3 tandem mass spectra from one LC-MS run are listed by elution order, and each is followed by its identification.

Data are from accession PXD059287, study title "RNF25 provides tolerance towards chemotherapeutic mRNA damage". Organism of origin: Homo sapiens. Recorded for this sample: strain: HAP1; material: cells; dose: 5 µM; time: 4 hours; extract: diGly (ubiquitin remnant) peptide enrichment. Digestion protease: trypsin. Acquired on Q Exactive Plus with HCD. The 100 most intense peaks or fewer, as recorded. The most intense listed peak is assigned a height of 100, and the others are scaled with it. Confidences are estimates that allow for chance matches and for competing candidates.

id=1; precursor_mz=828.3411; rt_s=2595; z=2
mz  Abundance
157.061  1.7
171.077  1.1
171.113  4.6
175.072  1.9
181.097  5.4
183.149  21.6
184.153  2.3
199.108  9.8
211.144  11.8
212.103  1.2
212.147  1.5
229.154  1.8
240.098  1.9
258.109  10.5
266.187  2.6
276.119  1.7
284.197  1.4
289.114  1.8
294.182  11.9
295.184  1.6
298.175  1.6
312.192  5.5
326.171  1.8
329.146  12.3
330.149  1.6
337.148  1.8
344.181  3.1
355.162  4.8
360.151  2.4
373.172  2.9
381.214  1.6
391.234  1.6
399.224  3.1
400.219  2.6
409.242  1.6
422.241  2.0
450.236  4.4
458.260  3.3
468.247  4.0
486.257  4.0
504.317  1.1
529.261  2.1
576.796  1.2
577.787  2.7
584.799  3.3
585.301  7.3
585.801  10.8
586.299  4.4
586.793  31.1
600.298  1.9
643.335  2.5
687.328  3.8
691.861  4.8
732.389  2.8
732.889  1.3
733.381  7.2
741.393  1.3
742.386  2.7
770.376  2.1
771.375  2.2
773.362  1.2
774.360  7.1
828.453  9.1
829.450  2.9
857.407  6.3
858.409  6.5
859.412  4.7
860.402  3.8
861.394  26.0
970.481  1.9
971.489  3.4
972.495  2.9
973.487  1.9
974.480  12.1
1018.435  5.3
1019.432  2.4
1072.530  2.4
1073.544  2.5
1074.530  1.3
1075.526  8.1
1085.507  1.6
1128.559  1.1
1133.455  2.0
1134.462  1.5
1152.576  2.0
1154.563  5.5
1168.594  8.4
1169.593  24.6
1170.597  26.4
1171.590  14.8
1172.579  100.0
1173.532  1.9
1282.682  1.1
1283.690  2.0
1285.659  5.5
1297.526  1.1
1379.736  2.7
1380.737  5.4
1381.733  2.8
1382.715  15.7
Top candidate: SSNAYDPSQMC[+125.0477]AEK (prob. 90%)
Source protein: Bromodomain adjacent to zinc finger domain protein 1A (BAZ1A, Q9NRL2)
Species: Homo sapiens
Observed mass: 1654.668 Da
Fragment annotation: b2-18 = 157.06, b2 = 175.07, b3 = 289.11, b4 = 360.15, y8 = 1018.44, y8 M+1 = 1019.43, y9 = 1133.46, y9 M+1 = 1134.46

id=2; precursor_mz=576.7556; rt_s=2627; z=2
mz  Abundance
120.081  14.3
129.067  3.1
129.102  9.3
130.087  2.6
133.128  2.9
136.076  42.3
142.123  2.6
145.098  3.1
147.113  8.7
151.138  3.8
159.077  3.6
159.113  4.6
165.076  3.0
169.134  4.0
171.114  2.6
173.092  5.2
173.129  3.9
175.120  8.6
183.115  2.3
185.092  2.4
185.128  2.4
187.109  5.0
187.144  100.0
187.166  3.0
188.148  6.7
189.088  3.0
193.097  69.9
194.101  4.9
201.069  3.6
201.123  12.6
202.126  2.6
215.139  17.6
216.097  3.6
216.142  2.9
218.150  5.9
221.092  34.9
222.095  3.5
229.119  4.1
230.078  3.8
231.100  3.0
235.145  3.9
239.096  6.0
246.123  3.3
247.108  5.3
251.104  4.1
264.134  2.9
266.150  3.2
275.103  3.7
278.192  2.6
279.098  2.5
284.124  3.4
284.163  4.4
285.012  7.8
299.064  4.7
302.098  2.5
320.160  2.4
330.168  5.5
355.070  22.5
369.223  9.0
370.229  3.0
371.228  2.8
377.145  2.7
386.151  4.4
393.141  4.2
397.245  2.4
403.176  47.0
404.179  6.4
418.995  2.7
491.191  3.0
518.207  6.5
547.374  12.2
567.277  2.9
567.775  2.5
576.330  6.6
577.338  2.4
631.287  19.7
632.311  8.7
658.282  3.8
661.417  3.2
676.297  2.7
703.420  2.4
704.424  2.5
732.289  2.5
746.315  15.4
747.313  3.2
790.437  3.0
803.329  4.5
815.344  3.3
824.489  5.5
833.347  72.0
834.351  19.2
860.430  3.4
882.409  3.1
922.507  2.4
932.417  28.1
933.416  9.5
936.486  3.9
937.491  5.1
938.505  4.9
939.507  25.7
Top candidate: GYVSDIDC[+125.0477]R (prob. 90%)
Source protein: Glutamate--cysteine ligase catalytic subunit (GCLC, P48506)
Species: Homo sapiens
Observed mass: 1151.497 Da
Fragment annotation: imm Y = 136.08, internal-VS-28 = 159.11, y1 = 175.12, internal-VS = 187.11, a2 = 193.10, a2 M+1 = 194.10, internal-DI-28 = 201.12, internal-DI-28 M+1 = 202.13, b2 = 221.09, b2 M+1 = 222.10, internal-DI = 229.12, b3 = 320.16, y2-17 = 386.15, y2 = 403.18, y2 M+1 = 404.18, y3 = 518.21, y4 = 631.29, y5 = 746.32, y5 M+1 = 747.31, y6-18 = 815.34, y6 = 833.35, y6 M+1 = 834.35, y7 = 932.42, y7 M+1 = 933.42

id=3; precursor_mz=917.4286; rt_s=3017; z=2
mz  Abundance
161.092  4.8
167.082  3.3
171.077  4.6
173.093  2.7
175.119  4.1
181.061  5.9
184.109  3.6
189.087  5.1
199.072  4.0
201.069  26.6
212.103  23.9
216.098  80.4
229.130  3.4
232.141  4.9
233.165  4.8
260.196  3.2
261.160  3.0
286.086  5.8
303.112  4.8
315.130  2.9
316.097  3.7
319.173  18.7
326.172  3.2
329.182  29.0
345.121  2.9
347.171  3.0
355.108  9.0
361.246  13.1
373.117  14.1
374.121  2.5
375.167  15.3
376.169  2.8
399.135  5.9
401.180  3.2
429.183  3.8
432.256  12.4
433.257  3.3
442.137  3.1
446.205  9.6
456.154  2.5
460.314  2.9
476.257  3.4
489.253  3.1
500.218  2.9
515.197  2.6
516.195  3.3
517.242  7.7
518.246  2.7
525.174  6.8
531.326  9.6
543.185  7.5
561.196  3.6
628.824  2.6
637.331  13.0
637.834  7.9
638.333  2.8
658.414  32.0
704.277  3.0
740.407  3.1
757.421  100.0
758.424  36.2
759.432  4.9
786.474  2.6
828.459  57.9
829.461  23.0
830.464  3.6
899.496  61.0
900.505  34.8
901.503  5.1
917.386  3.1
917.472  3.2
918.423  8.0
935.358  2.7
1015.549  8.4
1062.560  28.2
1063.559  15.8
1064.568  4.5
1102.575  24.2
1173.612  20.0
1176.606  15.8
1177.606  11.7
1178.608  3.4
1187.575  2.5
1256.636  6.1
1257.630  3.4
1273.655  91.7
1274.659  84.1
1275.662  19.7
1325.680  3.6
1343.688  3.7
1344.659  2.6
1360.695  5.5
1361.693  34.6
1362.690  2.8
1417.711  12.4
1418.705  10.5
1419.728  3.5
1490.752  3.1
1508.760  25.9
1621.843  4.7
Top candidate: TSC[+125.0477]GSPNYAAPEVISGR (prob. 90%)
Observed mass: 1832.843 Da
Fragment annotation: a2 = 161.09, b2-18 = 171.08, y1 = 175.12, internal-PN-28 = 184.11, b2 = 189.09, internal-PN = 212.10, y2 = 232.14, internal-C[+125.0477]G = 286.09, internal-SC[+125.0477] = 316.10, y3 = 319.17, internal-PEV = 326.17, internal-SC[+125.0477]G-18 = 355.11, internal-SC[+125.0477]G = 373.12, internal-SC[+125.0477]G M+1 = 374.12, internal-PNY = 375.17, internal-PNY M+1 = 376.17, b3-18 = 399.14, y4 = 432.26, y4 M+1 = 433.26, internal-PNYA = 446.21, b4-18 = 456.15, internal-PNYAA = 517.24, internal-PNYAA M+1 = 518.25, y5 = 531.33, b5-18 = 543.19, b5 = 561.20, y12-17^2+ = 628.82, y12^2+ = 637.33, y12^2+ M+1 = 637.83, y12^2+ M+2 = 638.33, y7 = 757.42, y7 M+1 = 758.42, y7 M+2 = 759.43, y8 = 828.46, y8 M+1 = 829.46, y8 M+2 = 830.46, y9 = 899.50, y9 M+1 = 900.51, y9 M+2 = 901.50, b8 = 935.36, y10 = 1062.56, y10 M+1 = 1063.56, y10 M+2 = 1064.57, y11 = 1176.61, y11 M+1 = 1177.61, y11 M+2 = 1178.61, y12-17 = 1256.64, y12-17 M+1 = 1257.63, y12 = 1273.66, y12 M+1 = 1274.66, y12 M+2 = 1275.66, y13 = 1360.70, y14 = 1417.71, y14 M+1 = 1418.71